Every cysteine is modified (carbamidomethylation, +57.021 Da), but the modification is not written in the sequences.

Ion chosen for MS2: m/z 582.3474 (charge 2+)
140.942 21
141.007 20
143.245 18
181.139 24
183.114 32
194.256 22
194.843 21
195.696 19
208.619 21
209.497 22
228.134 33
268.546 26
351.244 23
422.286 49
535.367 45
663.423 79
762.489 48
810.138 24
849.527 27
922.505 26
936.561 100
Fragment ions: y1 (181.14) | b2 (228.13) | y3 (351.24) | y4 (422.29) | y5 (535.37) | y6 (663.42) | y7 (762.49) | y8 (849.53) | y9 (936.56)
Ranked matches:
  LNSSVQLAGLR(+6.02), 0.99
Chemical formula: C43[13C]6H88N16O16
Calculated monoisotopic mass: 1162.6765 Da
Mass error: +3.2 ppm
Bonds covered: 8 of 10
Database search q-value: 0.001
Species: Homo sapiens

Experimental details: organism=Homo sapiens. The protease here was trypsin. Fragmentation: HCD; instrument: Q Exactive.